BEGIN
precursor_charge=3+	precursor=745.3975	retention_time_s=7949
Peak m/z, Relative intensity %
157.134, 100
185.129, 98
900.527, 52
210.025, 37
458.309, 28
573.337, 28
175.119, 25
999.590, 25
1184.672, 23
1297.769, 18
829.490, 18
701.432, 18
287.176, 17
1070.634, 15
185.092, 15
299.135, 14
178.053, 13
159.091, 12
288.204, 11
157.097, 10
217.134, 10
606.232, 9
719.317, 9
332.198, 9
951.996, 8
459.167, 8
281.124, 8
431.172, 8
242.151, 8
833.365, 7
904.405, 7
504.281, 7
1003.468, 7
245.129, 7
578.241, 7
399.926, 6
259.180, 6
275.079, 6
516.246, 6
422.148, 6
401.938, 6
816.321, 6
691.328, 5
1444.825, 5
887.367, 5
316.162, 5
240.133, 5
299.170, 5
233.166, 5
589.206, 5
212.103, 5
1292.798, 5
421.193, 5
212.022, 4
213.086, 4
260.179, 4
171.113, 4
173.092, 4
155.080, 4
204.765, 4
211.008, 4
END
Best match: ALFPSNC(cam)FLNAVAQKDAVLR
Confidence: very strong, 99%
Runners-up: -
Chemical formula: C100H160N28O28S
Precursor error: +1.3 ppm
Intensity explained: 75%
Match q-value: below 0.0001
Measured neutral mass: 2233.171 Da
Fragment ions:
| m/z | ion |
|---|---|
| 157.134 | a2 |
| 185.129 | b2 |
| 900.527 | y8 |
| 458.309 | y4 |
| 573.337 | y5 |
| 175.119 | y1 |
| 999.590 | y9 |
| 1184.672 | y11 |
| 1297.769 | y12 |
| 829.490 | y7 |
| 701.432 | y6 |
| 287.176 | y5^2+ |
| 1070.634 | y10 |
| 185.092 | internal-PS |
| 299.135 | internal-PSN |
| 288.204 | y2 |
| 157.097 | internal-PS-CO |
| 217.134 | internal-FP-CO |
| 606.232 | internal-PSNC(cam)F |
| 719.317 | internal-PSNC(cam)FL |
| 332.198 | b3 |
| 951.996 | y17^2+ |
| 459.167 | internal-PSNC(cam) |
| 281.124 | internal-PSN-H2O |
| 242.151 | internal-AVA |
| 245.129 | internal-FP |
| 275.079 | internal-NC(cam) |
| 422.148 | internal-NC(cam)F |
| 1444.825 | y13 |
| 299.170 | internal-LNA |
| 421.193 | internal-C(cam)FL |
| 171.113 | internal-AV |

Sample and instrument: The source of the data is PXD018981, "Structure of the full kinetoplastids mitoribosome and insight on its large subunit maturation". Species listed for the study: Leishmania tarentolae and Trypanosoma cruzi cruzi. Proteolysis was carried out with trypsin. MS2 spectra: HCD, acquired on Q Exactive.